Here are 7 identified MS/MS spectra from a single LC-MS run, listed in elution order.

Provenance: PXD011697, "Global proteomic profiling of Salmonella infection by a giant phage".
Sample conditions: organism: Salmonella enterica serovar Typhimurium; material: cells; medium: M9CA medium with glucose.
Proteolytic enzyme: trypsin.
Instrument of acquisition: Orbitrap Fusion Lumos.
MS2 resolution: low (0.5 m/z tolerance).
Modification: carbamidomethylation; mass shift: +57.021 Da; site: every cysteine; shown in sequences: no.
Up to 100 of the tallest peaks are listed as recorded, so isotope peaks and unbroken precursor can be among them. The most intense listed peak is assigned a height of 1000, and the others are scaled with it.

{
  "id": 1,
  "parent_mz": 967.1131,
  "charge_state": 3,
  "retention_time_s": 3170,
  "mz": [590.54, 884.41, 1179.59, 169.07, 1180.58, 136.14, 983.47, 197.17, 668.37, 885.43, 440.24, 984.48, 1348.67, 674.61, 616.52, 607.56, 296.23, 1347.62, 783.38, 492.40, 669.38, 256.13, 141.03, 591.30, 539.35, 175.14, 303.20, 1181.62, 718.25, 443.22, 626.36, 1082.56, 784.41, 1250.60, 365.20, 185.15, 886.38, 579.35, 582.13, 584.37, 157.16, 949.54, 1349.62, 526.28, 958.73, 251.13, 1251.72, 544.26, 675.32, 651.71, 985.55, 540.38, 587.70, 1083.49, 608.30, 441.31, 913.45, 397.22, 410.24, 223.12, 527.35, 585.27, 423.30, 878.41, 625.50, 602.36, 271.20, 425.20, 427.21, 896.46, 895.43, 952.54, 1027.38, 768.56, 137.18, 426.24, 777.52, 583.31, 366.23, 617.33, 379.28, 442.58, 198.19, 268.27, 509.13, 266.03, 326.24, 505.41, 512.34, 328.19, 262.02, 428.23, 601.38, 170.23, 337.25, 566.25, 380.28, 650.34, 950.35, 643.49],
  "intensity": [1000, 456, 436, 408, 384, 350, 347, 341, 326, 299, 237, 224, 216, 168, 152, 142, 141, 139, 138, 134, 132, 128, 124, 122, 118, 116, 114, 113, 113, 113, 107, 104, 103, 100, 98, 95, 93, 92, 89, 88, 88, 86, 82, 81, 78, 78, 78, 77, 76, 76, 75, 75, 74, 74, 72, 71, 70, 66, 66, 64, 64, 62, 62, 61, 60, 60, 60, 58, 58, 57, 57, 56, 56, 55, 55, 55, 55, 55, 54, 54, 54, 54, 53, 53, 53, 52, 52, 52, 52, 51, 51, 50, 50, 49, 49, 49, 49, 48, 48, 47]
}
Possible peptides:
1. VGNGDTGPNTGGM(ox)GAYSPAPVVTDEVHQR: high
Chemical formula: C120H187N37O45S; Calculated monoisotopic mass: 2898.3202 Da; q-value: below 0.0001; Precursor neutral mass: 2898.317 Da
What each peak is:
590.54 y10^2
884.41 y7
1179.59 y10
1180.58 y10 M+1
136.14 imm Y
983.47 y8
668.37 y5
440.24 y3
984.48 y8 M+1
674.61 y12^2
616.52 b14^2
1347.62 y12
783.38 y6
492.40 y8^2
669.38 y5 M+1
539.35 y4
175.14 y1
303.20 y2
443.22 b5
1082.56 y9
1250.60 y11
157.16 b2
526.28 b6-H2O
1251.72 y11 M+1
544.26 b6
1083.49 y9 M+1
441.31 y3 M+1
913.45 b10
271.20 b3
425.20 b5-H2O
896.46 b10-NH3
895.43 b10-H2O
1027.38 b12
328.19 b4
601.38 b7
650.34 y5-H2O

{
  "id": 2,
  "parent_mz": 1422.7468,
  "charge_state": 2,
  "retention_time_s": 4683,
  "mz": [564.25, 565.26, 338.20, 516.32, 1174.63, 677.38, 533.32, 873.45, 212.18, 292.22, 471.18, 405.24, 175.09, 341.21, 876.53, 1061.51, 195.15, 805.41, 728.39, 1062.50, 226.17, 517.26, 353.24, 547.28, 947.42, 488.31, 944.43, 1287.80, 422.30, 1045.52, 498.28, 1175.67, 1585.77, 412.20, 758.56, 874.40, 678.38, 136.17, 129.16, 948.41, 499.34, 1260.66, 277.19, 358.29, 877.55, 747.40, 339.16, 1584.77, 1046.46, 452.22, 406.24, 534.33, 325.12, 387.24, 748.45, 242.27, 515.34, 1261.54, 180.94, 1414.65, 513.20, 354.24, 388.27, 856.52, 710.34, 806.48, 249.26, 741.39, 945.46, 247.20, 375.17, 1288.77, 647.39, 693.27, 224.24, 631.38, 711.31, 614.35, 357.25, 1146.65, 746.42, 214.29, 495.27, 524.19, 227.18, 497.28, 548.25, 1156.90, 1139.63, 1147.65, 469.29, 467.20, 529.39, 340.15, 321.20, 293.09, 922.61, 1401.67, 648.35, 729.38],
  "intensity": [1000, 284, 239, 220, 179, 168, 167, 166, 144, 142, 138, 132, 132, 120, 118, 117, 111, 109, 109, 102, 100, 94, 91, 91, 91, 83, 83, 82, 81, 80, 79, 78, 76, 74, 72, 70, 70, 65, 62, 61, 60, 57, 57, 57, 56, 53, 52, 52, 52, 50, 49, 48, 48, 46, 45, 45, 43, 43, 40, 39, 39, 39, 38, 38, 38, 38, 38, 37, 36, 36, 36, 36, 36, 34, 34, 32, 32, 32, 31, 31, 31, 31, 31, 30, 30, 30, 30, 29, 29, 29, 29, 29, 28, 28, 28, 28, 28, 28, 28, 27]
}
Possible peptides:
1. KLYQPQDATTNPSLILNAAQIPEYR: high
Chemical formula: C127H202N34O40; Calculated monoisotopic mass: 2843.4818 Da; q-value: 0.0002; Precursor neutral mass: 2843.479 Da
What each peak is:
564.25 y4
565.26 y4 M+1
338.20 y2
516.32 b4-NH3
1174.63 y10
677.38 y5
533.32 b4
873.45 b7
405.24 b3
175.09 y1
876.53 y7
1061.51 y9
805.41 y6
517.26 b4-NH3 M+1
547.28 y4-NH3
947.42 y8
944.43 b8
1287.80 y11
1045.52 b9
1175.67 y10 M+1
758.56 b6
874.40 b7 M+1
678.38 y5 M+1
136.17 imm Y
948.41 y8 M+1
1260.66 b11
877.55 y7 M+1
1046.46 b9 M+1
406.24 b3 M+1
534.33 b4 M+1
387.24 b3-H2O
242.27 b2
515.34 b4-H2O
1261.54 b11 M+1
856.52 b7-NH3
806.48 y6 M+1
741.39 b6-NH3
945.46 b8 M+1
1288.77 y11 M+1
224.24 b2-H2O
1146.65 b10
214.29 a2
548.25 y4-NH3 M+1
467.20 y3
321.20 y2-NH3

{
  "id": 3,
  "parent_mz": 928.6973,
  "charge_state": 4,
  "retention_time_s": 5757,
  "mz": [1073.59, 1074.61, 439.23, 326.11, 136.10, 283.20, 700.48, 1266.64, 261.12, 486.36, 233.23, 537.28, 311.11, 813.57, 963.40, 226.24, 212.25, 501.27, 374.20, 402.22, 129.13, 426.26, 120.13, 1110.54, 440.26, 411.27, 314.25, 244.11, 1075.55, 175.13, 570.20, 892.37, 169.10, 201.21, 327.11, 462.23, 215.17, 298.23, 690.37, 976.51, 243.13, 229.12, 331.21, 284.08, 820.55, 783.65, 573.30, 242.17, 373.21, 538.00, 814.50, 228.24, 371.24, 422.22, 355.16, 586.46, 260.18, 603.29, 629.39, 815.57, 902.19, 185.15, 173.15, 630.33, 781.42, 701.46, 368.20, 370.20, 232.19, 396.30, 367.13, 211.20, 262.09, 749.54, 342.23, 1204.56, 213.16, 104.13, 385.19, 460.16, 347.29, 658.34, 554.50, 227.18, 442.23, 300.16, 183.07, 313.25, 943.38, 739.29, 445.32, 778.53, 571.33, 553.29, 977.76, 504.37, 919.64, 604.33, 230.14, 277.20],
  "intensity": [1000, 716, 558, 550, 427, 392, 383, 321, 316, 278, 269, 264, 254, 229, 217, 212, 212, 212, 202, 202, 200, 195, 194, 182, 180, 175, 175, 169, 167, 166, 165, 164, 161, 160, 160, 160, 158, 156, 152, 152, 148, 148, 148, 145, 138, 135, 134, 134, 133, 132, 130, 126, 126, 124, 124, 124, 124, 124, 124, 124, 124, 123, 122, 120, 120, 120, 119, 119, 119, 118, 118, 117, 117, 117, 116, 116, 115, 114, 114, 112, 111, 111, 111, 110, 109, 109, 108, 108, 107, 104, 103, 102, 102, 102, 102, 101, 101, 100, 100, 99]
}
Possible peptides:
1. YFNPVGAHPSGDMGEDPQGIPNNLMPYIAQVAVGR: fairly high
Chemical formula: C164H247N45O50S2; Calculated monoisotopic mass: 3710.7610 Da; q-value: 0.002; Precursor neutral mass: 3710.760 Da
What each peak is:
1073.59 y10
1074.61 y10 M+1
136.10 imm Y
283.20 a2
700.48 y7
311.11 b2
813.57 y8
501.27 y5
402.22 y4
120.13 imm F
175.13 y1
976.51 y9
331.21 y3
814.50 y8 M+1
629.39 y6
701.46 y7 M+1
232.19 y2
1204.56 y11
104.13 imm M
385.19 y4-NH3

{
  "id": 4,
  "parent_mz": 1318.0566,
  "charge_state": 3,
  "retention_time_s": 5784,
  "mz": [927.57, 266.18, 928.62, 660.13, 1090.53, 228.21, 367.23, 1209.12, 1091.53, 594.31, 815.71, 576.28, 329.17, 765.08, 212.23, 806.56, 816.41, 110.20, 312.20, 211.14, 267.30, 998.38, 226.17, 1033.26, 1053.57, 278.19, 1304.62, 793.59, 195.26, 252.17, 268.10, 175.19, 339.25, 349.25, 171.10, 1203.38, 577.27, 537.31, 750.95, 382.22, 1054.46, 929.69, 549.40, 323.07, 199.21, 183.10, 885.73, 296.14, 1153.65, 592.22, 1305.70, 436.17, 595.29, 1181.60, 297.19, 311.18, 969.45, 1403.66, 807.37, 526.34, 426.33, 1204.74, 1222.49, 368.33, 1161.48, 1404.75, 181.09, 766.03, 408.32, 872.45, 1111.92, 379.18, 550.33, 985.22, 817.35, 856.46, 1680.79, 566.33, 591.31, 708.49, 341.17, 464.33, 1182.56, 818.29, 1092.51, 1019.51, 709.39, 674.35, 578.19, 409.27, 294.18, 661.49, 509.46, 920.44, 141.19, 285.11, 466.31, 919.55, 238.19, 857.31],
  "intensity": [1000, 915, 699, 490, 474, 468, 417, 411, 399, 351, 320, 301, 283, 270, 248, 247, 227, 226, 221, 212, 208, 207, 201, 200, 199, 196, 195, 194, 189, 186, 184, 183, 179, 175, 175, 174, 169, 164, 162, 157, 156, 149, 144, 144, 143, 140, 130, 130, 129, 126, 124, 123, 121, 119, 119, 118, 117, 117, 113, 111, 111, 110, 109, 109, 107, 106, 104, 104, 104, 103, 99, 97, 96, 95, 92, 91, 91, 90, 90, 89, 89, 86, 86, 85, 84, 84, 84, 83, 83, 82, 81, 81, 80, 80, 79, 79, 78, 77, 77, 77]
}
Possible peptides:
1. LNTPPAPYGSGELIVHPITPQPIGVVTIYPGISAEVVR: fairly high
Chemical formula: C183H291N45O52; Calculated monoisotopic mass: 3951.1510 Da; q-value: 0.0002; Precursor neutral mass: 3951.148 Da
What each peak is:
927.57 y9
928.62 y9 M+1
660.13 y6
1090.53 y10
228.21 b2
1209.12 y35^3
1091.53 y10 M+1
594.31 b6
576.28 b6-H2O
329.17 b3
110.20 imm H
312.20 b3-NH3
211.14 b2-NH3
998.38 b10 or y19^2
1304.62 y12
175.19 y1
1153.65 y22^2
1305.70 y12 M+1
595.29 b6 M+1
311.18 b3-H2O
1403.66 y13
426.33 b4
1222.49 y23^2
1404.75 y13 M+1
872.45 b17^2
566.33 a6
464.33 y9^2
674.35 b7-NH3

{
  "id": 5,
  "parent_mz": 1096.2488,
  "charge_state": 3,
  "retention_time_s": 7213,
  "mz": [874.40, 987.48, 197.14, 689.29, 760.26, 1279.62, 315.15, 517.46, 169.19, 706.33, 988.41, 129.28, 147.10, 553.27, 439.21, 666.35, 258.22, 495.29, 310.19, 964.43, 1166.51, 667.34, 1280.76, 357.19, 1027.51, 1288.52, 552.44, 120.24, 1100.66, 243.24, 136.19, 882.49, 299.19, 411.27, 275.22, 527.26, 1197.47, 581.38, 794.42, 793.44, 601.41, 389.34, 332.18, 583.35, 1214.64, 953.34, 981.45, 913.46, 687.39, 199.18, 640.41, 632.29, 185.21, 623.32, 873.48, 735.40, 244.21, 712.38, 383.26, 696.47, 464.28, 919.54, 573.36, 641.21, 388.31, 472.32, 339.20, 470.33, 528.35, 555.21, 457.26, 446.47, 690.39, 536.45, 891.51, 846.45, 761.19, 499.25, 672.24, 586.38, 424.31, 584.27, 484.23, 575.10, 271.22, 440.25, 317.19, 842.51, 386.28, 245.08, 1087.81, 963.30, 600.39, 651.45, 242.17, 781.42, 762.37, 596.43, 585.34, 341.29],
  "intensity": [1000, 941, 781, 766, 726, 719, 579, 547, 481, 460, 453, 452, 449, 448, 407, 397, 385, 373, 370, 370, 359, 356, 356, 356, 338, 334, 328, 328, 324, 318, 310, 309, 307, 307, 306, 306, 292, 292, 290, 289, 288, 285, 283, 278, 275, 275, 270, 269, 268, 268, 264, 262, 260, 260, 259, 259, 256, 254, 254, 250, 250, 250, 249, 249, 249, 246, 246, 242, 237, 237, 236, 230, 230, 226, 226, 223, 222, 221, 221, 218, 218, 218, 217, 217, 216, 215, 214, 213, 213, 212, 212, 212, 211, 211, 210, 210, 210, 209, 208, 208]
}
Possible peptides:
1. KFLYDTNVGAGLPVIENLQNLLNAGDELQK: high
Chemical formula: C147H236N38O47; Calculated monoisotopic mass: 3285.7245 Da; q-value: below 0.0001; Precursor neutral mass: 3285.725 Da
What each peak is:
874.40 y8
987.48 y9
689.29 y6
760.26 y7
1279.62 b12
517.46 y4
988.41 y9 M+1
147.10 y1
1166.51 b11
1280.76 b12 M+1
552.44 b4
120.24 imm F
1100.66 y10
136.19 imm Y
882.49 b7
275.22 y2
389.34 b3
1214.64 y11
981.45 b8
640.41 b12^2
632.29 y5
388.31 y3
690.39 y6 M+1
761.19 y7 M+1
499.25 y4-H2O

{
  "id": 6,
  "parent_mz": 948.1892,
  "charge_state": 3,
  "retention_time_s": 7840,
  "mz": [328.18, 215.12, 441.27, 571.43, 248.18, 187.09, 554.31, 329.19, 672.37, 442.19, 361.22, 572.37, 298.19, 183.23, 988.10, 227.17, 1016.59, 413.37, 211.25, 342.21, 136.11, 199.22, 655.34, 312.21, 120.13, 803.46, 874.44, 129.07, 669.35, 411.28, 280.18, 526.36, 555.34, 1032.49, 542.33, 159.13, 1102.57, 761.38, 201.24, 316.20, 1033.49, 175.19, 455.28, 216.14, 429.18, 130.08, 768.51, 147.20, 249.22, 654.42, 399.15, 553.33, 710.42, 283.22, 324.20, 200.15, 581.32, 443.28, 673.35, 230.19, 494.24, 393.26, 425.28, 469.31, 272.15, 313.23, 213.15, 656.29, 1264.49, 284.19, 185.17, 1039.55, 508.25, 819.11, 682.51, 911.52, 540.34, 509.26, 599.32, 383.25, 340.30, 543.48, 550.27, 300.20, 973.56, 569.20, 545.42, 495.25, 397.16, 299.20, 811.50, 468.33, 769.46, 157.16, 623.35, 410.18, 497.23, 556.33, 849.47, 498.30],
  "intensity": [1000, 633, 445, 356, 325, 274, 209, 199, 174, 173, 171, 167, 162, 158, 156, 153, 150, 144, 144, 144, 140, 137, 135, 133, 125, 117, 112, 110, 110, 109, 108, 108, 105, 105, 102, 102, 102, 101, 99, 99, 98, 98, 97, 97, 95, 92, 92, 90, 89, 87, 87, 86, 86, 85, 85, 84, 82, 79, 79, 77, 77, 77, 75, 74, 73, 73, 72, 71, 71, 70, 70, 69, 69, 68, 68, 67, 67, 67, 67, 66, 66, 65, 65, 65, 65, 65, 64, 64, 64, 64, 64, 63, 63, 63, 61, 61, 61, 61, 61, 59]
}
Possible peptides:
1. DVLLLDVTPLSLGIETM(ox)GGVMTPLITK: fairly high
2. DVLLLDVTPLSLGIETMGGVM(ox)TPLITK: very low
The site of the modification is ambiguous.
Chemical formula: C127H220N28O40S2; Calculated monoisotopic mass: 2841.5483 Da; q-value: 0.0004; Precursor neutral mass: 2841.546 Da
What each peak is, assuming the first:
328.18 b3
215.12 b2
441.27 b4
571.43 y5
248.18 y2
187.09 a2
554.31 b5
672.37 y6
442.19 b4 M+1
361.22 y3
572.37 y5 M+1
1016.59 y10
803.46 y7
129.07 y1-H2O
669.35 b6
526.36 a5
768.51 b7
147.20 y1
654.42 y6-H2O
553.33 y5-H2O
673.35 y6 M+1
230.19 y2-H2O
300.20 a3

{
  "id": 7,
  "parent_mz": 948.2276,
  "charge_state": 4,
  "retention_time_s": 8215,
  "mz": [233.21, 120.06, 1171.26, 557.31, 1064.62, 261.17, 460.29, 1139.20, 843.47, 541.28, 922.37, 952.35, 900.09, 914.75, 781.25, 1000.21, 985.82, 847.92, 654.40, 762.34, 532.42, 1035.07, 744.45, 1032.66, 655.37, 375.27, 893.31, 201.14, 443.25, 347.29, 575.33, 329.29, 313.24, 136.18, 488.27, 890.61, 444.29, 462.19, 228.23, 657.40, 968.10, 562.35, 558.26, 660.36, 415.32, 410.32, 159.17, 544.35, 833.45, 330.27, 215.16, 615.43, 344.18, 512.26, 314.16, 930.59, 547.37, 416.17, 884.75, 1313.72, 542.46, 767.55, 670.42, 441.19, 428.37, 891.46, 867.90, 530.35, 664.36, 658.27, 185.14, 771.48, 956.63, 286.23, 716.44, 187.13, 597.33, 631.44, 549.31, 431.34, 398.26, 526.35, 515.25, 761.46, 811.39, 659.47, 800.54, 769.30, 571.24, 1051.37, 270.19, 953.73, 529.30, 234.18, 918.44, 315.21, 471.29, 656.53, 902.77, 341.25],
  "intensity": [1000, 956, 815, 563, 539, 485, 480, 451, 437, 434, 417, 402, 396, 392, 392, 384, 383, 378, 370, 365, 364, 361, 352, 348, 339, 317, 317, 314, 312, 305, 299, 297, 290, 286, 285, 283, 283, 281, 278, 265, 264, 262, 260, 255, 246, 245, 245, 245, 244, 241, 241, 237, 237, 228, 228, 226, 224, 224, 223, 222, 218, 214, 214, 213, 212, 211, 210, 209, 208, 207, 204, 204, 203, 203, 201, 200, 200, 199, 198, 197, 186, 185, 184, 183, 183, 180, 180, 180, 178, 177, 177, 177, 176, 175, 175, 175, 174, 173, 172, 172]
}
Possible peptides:
1. FLGGLSLFTLAESLGGVESLISHAATM(ox)THAGM(ox)SPQAR: high
Chemical formula: C165H265N45O53S2; Calculated monoisotopic mass: 3788.8866 Da; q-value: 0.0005; Precursor neutral mass: 3788.881 Da
What each peak is:
233.21 a2
120.06 imm F
1171.26 y23^2
557.31 b6-H2O
1064.62 y20^2
261.17 b2
843.47 y16^2
952.35 y28^3
900.09 y17^2
914.75 y27^3
781.25 y23^3
1000.21 y19^2
985.82 y29^3
847.92 y25^3
762.34 y7
1035.07 y30^3
375.27 b4
575.33 b6
488.27 b5
228.23 y2-H2O
660.36 y12^2 or a7
833.45 y8
670.42 b7-H2O
956.63 y18^2
918.44 b9-H2O
471.29 y4